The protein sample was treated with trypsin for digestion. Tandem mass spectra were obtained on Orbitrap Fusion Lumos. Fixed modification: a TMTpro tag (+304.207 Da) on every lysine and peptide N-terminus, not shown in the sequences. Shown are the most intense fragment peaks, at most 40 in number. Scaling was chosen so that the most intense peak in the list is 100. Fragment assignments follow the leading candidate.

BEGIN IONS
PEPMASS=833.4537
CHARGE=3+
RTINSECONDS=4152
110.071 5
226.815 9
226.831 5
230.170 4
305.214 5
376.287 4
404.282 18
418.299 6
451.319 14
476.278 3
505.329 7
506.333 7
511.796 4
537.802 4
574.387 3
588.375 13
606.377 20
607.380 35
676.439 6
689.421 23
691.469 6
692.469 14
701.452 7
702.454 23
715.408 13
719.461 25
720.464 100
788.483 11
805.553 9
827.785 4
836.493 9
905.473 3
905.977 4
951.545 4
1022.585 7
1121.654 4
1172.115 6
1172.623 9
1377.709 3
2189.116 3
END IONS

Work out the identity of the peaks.
110.071 = H immonium; 305.214 = intact tag; 418.299 = b(1); 451.319 = y(1); 537.802 = y(6)(2+); 574.387 = b(3); 588.375 = y(2); 689.421 = b(4); 788.483 = b(5); 827.785 = precursor-17(3+); 836.493 = y(4); 905.473 = b(14)(2+); 905.977 = b(14)(2+) isotope; 951.545 = b(6); 1022.585 = b(7); 1121.654 = b(8); 1377.709 = y(9)

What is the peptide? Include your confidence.
LGVDVYAVSTDTHFTHK
P(correct): 99%

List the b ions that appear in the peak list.
b1, b3, b4, b5, b6, b7, b8 and b14.

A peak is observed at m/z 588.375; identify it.
The identity of the m/z 588.375 peak is y(2): the last 2 residues (HK), charge 1+.

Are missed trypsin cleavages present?
No site was missed.